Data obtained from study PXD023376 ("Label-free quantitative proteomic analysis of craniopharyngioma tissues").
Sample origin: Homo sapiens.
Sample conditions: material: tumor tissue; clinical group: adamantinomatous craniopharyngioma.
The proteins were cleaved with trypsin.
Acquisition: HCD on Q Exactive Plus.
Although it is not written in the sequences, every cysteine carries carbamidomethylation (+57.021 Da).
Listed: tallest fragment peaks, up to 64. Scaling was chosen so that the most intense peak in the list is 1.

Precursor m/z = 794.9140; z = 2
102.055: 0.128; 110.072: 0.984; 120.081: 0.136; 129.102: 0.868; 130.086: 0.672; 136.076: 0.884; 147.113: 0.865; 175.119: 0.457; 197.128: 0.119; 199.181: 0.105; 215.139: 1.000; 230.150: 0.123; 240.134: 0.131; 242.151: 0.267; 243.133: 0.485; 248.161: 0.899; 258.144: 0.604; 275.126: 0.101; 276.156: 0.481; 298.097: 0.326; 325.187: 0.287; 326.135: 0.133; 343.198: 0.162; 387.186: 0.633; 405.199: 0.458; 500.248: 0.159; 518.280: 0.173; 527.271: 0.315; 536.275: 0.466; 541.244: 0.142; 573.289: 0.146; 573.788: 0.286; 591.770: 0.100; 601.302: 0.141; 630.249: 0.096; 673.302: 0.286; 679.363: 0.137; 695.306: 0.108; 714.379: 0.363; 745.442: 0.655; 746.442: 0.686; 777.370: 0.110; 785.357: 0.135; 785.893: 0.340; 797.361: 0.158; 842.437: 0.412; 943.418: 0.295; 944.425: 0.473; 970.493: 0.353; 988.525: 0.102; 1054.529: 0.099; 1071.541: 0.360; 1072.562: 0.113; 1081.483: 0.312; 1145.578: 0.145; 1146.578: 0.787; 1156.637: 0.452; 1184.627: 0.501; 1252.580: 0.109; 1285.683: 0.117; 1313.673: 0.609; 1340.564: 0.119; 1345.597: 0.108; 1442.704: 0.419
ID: RDVETLQQTIEEK
Chance of being right: 0.99
Intensity explained: 46%
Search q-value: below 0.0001
Source protein: Golgin subfamily B member 1 (GOLGB1, Q14789)
Organism: Homo sapiens
Marked peaks:
  147.113 y1
  276.156 y2
  405.199 y3
  518.280 y4
  988.525 y8
  500.248 b4
  601.302 b5
  714.379 b6
  842.437 b7
  970.493 b8
  1071.541 b9
  536.275 b9²⁺
  1184.627 b10
  1313.673 b11
  1442.704 b12
  129.102 y1-H2O
  130.086 y1-NH3
  258.144 y2-H2O
  387.186 y3-H2O
  1072.562 y9-NH3
  1054.529 b9-NH3
  527.271 b9-H2O²⁺
  1156.637 a10
  1285.683 a11
  325.187 int. TLQ-H2O
  343.198 int. TLQ
  102.055 imm. E